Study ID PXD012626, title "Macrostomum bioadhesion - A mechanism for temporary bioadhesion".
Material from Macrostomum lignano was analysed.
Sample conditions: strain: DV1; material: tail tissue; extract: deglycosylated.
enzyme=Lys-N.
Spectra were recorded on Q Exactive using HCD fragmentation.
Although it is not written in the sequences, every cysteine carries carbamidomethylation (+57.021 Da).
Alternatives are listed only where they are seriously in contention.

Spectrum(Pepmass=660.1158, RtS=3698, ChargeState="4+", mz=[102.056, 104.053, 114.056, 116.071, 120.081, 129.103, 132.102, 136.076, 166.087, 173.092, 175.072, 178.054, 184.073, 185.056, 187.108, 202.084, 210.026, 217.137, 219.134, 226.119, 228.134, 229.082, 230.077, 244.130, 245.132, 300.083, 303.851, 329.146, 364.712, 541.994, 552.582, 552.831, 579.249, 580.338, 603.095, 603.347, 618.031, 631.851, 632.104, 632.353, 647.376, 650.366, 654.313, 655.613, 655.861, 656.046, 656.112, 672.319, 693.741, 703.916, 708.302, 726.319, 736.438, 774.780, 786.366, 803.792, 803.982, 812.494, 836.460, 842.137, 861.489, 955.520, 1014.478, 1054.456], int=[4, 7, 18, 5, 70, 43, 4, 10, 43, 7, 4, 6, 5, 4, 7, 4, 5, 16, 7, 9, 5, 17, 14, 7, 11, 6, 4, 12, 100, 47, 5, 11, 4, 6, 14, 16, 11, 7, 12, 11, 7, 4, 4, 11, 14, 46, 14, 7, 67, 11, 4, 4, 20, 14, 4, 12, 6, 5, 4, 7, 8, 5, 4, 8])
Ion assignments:
  102.056 immonium E
  114.056 b1
  173.092 y2
  228.134 internal-LN
  229.082 b2
  244.130 internal-DK
  364.712 y7²⁺
  541.994 y15³⁺
  580.338 y16³⁺
  603.095 y22⁴⁺
  603.347 y22⁴⁺ isotope
  618.031 y17³⁺
  631.851 y23⁴⁺
  632.104 y23⁴⁺ isotope
  632.353 y23⁴⁺ 2nd isotope
  647.376 y12-NH3²⁺
  654.313 b6-H2O
  655.613 prec-H2O⁴⁺
  655.861 prec-NH3⁴⁺
  656.046 y18³⁺
  656.112 prec-NH3⁴⁺ isotope
  672.319 b6
  693.741 y19³⁺
  703.916 y13-NH3²⁺
  736.438 y20³⁺
  774.780 y21³⁺
  786.366 b7
  803.792 y22³⁺
  803.982 y15-NH3²⁺
  812.494 y15²⁺
  842.137 y23³⁺
  861.489 y16-NH3²⁺
  955.520 b17²⁺
  1014.478 b9
Peptide candidates:
- (+42.01)-ADSDKLNIDSIIARLLEVRGSRPG [90%]
Chemical formula: C112H193N35O38; Error: +3.6 ppm; Intensity explained: 62%; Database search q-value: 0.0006; Order taken from the database: S10-E17, V18-R22, P23-G24